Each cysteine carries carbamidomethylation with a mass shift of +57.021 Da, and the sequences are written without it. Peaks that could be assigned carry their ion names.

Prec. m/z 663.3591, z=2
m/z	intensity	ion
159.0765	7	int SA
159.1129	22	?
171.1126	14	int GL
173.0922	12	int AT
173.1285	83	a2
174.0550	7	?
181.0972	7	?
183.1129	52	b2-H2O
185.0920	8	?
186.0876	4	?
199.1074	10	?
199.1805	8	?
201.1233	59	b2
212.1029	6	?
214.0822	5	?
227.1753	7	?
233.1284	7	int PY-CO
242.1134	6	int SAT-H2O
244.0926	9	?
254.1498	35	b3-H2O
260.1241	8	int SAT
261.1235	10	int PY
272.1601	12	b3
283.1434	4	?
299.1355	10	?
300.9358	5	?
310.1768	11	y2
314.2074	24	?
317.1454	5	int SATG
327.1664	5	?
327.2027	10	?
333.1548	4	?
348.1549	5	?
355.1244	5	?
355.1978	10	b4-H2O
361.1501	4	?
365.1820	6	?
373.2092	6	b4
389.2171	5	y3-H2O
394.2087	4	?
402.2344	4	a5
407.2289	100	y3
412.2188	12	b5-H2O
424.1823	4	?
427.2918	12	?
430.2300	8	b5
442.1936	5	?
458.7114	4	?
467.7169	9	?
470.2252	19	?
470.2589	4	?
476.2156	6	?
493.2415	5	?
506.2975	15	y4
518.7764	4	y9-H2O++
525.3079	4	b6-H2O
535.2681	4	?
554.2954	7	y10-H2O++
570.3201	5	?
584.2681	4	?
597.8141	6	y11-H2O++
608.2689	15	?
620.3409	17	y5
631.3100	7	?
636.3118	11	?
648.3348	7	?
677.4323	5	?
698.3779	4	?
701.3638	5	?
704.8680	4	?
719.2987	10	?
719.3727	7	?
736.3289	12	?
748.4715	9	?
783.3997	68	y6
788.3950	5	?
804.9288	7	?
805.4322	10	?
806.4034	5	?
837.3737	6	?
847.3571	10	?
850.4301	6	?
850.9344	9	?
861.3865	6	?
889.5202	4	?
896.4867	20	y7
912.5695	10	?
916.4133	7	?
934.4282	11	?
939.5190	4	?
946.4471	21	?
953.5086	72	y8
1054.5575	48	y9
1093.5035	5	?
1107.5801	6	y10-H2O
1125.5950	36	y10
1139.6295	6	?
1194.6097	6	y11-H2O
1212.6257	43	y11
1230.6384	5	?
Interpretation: ISATGLYNVPYK
Certainty: confident, 99%
Other contenders: nothing close
PTMs: none | Error: +0.7 ppm | Backbone bonds with an ion: 10 of 11 | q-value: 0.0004 | Stretches of unproven order: Y11-K12

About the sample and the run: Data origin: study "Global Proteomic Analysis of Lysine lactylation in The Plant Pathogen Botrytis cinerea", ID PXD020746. Sample details: organism: Botrytis cinerea; strain: B05.10; material: mycelium; genotype: wild type; medium: YEPD; extract: anti-lactyllysine enriched tryptic peptides. For digestion, trypsin was used. Instrument = Q Exactive HF; fragmentation = HCD.